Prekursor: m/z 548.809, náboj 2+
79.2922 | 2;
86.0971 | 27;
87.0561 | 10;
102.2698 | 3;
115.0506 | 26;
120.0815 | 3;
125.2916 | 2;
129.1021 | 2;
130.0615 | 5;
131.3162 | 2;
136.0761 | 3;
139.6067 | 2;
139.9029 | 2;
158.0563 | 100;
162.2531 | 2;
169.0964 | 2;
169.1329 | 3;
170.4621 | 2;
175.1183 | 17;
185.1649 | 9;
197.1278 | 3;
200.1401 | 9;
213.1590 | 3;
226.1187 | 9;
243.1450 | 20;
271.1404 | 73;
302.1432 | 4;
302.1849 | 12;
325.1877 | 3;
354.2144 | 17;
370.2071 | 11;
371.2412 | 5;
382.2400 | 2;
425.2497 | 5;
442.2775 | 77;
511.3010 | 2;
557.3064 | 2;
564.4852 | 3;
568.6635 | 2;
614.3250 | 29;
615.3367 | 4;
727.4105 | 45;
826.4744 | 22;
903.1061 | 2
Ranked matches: {"[Carbamyl]-NIVIGDAPVR": "90%"}
Modifications: carbamylation on the N-terminus
Formula: C47H81N15O15
Calculated mass: 1095.6037 Da
Intensity explained: 82%
Stretches of unproven order: P8-V9
Peak identities: [(158.0563, "b1"), (442.2775, "y4"), (271.1404, "b2"), (727.4105, "y7"), (614.3250, "y6"), (86.0971, "imm. L/I"), (826.4744, "y8"), (243.1450, "a2"), (354.2144, "y3-NH3"), (175.1183, "y1"), (370.2071, "b3"), (87.0561, "imm. N"), (185.1649, "int IV-CO"), (130.0615, "a1"), (425.2497, "y4-NH3"), (371.2412, "y3"), (169.1329, "int PV-CO"), (197.1278, "int PV"), (213.1590, "int IV"), (557.3064, "y5"), (169.0964, "int AP")]

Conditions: The origin of the sample is Arabidopsis thaliana. Sample details: strain: Col-0; genotype: wild type; extract: heat-stable protein fraction. Proteins were proteolysed with trypsin. Precursors were fragmented using HCD; instrument: Q Exactive HF.